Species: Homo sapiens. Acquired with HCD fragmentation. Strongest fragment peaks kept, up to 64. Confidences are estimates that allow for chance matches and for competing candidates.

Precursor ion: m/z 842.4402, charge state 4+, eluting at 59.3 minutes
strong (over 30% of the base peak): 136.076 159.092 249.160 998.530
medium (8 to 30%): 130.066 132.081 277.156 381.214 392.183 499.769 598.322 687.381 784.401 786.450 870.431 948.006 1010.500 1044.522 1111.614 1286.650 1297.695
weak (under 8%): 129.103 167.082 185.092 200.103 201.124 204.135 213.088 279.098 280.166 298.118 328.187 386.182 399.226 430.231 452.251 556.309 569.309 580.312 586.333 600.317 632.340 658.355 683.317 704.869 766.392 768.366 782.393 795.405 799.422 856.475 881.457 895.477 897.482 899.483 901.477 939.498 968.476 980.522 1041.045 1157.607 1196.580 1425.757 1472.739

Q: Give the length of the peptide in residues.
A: 29 residues in total.

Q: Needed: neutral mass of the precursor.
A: From (m/z − 1.00728) × 4 we get 3365.732 Da.

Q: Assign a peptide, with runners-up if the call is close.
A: LYDLVMTHALEWPSLTAQWLPDVTRPEGK (almost certain)

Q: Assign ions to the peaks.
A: 204.135: y2; 430.231: y4; 586.333: y5; 687.381: y6; 786.450: y7; 901.477: y8; 998.530: y9; 499.769: y9++; 1111.614: y10; 556.309: y10++; 1297.695: y11; 1425.757: y12; 799.422: y14++; 899.483: y16++; 948.006: y17++; 632.340: y17+++; 1041.045: y18++; 277.156: b2; 392.183: b3; 1044.522: b9; 1157.607: b10; 1286.650: b11; 1472.739: b12; 129.103: y1-H2O; 569.309: y5-NH3; 980.522: y9-H2O; 704.869: y12-NH3++; 939.498: y17-NH3++; 249.160: a2; 167.082: internal-PS-H2O; 185.092: internal-PS; 200.103: internal-AQ; 201.124: internal-SL; 213.088: internal-PD; 279.098: internal-YD; 328.187: internal-DLV; 386.182: internal-AQW; 399.226: internal-PSLT; 598.322: internal-PSLTAQ; 136.076: immonium Y; 159.092: immonium W

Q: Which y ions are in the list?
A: y2, y4, y5, y6, y7, y8, y9, y10, y11, y12, y14, y16, y17 and y18.